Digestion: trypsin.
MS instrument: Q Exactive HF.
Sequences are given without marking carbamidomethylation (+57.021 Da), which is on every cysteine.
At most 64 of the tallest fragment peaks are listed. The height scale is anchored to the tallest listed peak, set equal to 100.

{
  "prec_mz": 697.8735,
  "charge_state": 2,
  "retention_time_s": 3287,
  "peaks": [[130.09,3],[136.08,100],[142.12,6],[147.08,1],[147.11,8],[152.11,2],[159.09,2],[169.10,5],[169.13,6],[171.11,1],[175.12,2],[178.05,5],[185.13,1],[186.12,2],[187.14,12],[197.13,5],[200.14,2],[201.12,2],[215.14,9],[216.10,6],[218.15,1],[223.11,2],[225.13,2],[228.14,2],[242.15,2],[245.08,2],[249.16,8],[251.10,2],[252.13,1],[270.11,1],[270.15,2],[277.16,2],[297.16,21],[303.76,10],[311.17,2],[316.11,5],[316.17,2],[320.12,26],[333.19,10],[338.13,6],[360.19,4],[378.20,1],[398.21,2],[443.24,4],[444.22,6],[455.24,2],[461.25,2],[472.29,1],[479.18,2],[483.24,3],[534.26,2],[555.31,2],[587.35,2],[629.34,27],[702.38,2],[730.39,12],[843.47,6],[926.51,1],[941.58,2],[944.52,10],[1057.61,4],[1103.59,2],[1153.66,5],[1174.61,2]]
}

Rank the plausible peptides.
1. SSYLTLTPAQWK 99%

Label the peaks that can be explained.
{"y1": 147.11, "y2": 333.19, "y3": 461.25, "y5": 629.34, "y6": 730.39, "y7": 843.47, "y8": 944.52, "y9": 1057.61, "b3": 338.13, "y1-NH3": 130.09, "y2-NH3": 316.17, "y3-H2O": 443.24, "y3-NH3": 444.22, "y8-H2O": 926.51, "b3-H2O": 320.12, "b5-H2O": 534.26, "a2": 147.08, "PA internal": 169.10, "LT-CO internal": 187.14, "LT-H2O internal": 197.13, "LT internal": 215.14, "SY-CO internal": 223.11, "YL-CO internal": 249.16, "SY internal": 251.10, "TPA-H2O internal": 252.13, "TPA internal": 270.15, "YL internal": 277.16, "PAQ internal": 297.16, "YLT-H2O internal": 360.19, "YLT internal": 378.20, "TPAQ internal": 398.21, "PAQW internal": 483.24, "imm. Y": 136.08, "imm. W": 159.09}